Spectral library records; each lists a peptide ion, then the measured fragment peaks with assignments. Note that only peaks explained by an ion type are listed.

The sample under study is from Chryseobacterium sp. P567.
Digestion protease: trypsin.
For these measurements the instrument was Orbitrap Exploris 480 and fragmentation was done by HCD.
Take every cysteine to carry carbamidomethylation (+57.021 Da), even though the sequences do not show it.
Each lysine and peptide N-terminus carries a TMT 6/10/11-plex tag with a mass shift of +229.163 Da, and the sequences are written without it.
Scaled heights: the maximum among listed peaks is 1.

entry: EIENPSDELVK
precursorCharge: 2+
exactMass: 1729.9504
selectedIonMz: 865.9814
#mass	Height	Annotation
230.170	1.000	cleaved tag
331.218	0.107	a1
359.213	0.178	b1
376.276	0.587	y1
472.296	0.129	b2
475.345	0.141	y2
588.428	0.065	y3
601.341	0.163	b3
715.379	0.214	b4
717.472	0.171	y4
856.978	0.114	parent-18^2+
857.463	0.163	parent-17^2+
1014.498	0.150	b7
1016.585	0.197	y7
1130.634	0.076	y8
1143.533	0.069	b8
1256.624	0.104	b9
1355.689	0.054	b10
1372.744	0.059	y10
END
Certainty: confident

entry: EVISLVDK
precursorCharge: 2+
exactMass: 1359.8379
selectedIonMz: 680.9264
#mass	Height	Annotation
201.123	0.018	int IS
230.170	0.792	cleaved tag
300.191	0.019	int VIS
331.218	0.223	a1
359.213	0.704	b1
376.276	1.000	y1
430.286	0.192	a2
458.281	0.668	b2
473.294	0.012	y2-18
474.276	0.013	y2-17
491.303	0.314	y2
543.370	0.069	a3
571.365	0.486	b3
590.371	0.286	y3
630.404	0.021	a4
640.387	0.072	b4-18
658.397	0.400	b4
671.922	0.153	parent-18^2+
703.455	0.168	y4
743.487	0.071	a5
753.470	0.159	b5-18
771.480	0.309	b5
790.486	0.544	y5
842.550	0.025	a6
870.548	0.248	b6
885.557	0.012	y6-18
903.570	0.383	y6
985.576	0.461	b7
1002.638	0.303	y7
END
Certainty: confident

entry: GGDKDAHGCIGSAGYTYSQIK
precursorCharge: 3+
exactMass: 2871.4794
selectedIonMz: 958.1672
#mass	Height	Annotation
230.170	0.728	cleaved tag
376.275	0.912	y1
459.239	0.573	b3
466.265	1.000	b5^2+
489.359	0.471	y2
501.784	0.186	b6^2+
570.313	0.785	b7^2+
598.824	0.457	b8^2+
600.390	0.075	y3-17
617.417	0.325	y3
678.839	0.935	b9^2+
704.449	0.658	y4
735.381	0.505	b10^2+
763.892	0.362	b11^2+
798.401	0.331	b12-18^2+
807.407	0.365	b12^2+
833.919	0.193	b13-18^2+
842.925	0.295	b13^2+
867.512	0.525	y5
871.436	0.492	b14^2+
931.523	0.611	b5
935.964	0.074	y15^2+
952.162	0.243	parent-18^3+
952.495	0.560	parent-17^3+
952.968	0.315	b15^2+
968.560	0.604	y6
994.487	0.218	b16-18^2+
1002.561	0.189	b6
1085.025	0.105	b17^2+
1128.542	0.094	b18^2+
1131.624	0.216	y7
1139.619	0.176	b7
1188.644	0.555	y8
1192.568	0.143	b19^2+
1207.628	0.186	y18^2+
1249.113	0.096	b20^2+
1259.681	0.251	y9
1346.715	0.191	y10
1403.734	0.541	y11
1516.816	0.150	y12
1676.853	0.081	y13
1733.867	0.182	y14
1941.967	0.085	y16
END
Certainty: confident

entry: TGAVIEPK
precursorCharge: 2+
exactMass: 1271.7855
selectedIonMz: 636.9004
#mass	Height	Annotation
171.113	0.012	int AV
228.134	0.014	int GAV
230.170	0.471	cleaved tag
303.223	0.081	a1
331.218	0.150	b1
376.276	0.107	y1
388.240	0.093	b2
431.282	0.077	a3
459.277	0.301	b3
473.329	1.000	y2
530.350	0.092	a4
558.345	0.402	b4
584.361	0.094	y3-18
602.371	0.204	y3
627.895	0.118	parent-18^2+
643.433	0.040	a5
671.429	0.315	b5
715.455	0.211	y4
772.477	0.089	a6
782.457	0.012	b6-18
800.471	0.593	b6
814.524	0.090	y5
885.563	0.035	y6
942.581	0.119	y7
END
Certainty: confident

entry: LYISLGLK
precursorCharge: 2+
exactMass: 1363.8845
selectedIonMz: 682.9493
#mass	Height	Annotation
136.076	0.638	Y immonium
230.170	1.000	cleaved tag
315.259	0.199	a1
343.254	0.427	b1
376.276	0.388	y1
489.361	0.147	y2
506.317	0.383	b2
546.381	0.281	y3
619.404	0.185	b3
659.465	0.102	y4
706.433	0.144	b4
746.497	0.342	y5
859.581	0.155	y6
876.537	0.151	b6
1022.643	0.261	y7
END
Certainty: confident